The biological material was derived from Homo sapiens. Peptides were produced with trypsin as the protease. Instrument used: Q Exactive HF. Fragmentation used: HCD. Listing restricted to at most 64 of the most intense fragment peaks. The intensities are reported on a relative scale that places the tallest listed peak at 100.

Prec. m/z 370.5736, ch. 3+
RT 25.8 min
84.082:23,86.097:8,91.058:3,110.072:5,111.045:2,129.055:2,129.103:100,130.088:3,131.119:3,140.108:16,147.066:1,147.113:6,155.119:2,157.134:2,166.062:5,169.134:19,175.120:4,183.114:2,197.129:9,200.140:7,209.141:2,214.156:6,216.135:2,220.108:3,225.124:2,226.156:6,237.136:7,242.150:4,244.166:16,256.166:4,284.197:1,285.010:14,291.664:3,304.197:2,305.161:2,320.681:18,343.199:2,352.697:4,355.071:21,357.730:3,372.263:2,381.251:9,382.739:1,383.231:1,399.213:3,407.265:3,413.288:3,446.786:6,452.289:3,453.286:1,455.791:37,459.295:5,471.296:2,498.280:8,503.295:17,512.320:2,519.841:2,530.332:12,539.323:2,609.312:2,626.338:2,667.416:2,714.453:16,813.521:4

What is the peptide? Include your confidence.
1) AKPVK(prop)ASKPK 90%

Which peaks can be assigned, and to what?
y1-H2O 129.103
y8²⁺ 455.791
K-NH3 immonium 84.082
y2 244.166
y6 714.453
y5 530.332
internal PVK(prop) 381.251
b2 200.140
y1 147.113
y2-H2O 226.156
y8-H2O²⁺ 446.786
y4 459.295
y7 813.521
y7²⁺ 407.265
y1-NH3 130.088
internal PVK(prop)A 452.289
y6²⁺ 357.730
internal PVK(prop)ASK 667.416
b2-NH3 183.114
y8³⁺ 304.197
internal K(prop)AS 343.199
internal K(prop)ASK 471.296
y9²⁺ 519.841
y5-H2O 512.320
y3 372.263
internal PVK(prop)AS 539.323